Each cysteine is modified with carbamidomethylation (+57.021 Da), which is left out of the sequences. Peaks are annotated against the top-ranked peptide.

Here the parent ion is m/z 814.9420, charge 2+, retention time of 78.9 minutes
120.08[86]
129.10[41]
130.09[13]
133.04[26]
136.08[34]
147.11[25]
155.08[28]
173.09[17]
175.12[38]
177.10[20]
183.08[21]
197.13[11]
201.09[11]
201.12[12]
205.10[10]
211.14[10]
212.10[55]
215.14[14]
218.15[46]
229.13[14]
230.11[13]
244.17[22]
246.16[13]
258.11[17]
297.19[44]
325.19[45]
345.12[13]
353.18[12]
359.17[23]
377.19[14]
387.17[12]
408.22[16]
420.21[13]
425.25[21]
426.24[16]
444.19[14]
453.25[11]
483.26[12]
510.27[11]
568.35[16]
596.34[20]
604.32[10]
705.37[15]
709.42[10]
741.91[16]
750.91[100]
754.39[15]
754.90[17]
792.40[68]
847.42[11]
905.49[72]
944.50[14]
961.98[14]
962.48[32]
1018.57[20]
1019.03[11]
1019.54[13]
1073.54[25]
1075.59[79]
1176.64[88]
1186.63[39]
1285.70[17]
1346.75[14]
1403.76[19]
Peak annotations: 175.12: y1, 212.10: int(PGG), 229.13: y2-17, 246.16: y2, 325.19: int(PGGL), 425.25: a6, 426.24: int(PGGLT), 453.25: b6, 483.26: int(PGGLTG), 604.32: y5, 705.37: y6, 741.91: y15-18(2+), 750.91: y15(2+), 792.40: y7, 905.49: y8, 1018.57: y9, 1075.59: y10, 1176.64: y11, 1346.75: y13, 1403.76: y14
Top hit: GAPGGLTGLISTQVMAR
Estimated probability: 99%
Elemental formula: C69H121N21O22S
Calculated mass: 1627.8716 Da
Mass error: -1.3 ppm
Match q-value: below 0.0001
Protein: DUF2381 family protein (MXAN_1897, Q1DB31)
Location: 183-199
Organism: Myxococcus xanthus
Precursor neutral mass: 1627.869 Da

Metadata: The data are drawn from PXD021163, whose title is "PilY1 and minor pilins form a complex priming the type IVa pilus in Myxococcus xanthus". The sample is from Myxococcus xanthus DK 1622. Sample conditions: strain: DK1622 derivative. The enzyme used for digestion was trypsin. What were the spectra measured on? Q Exactive.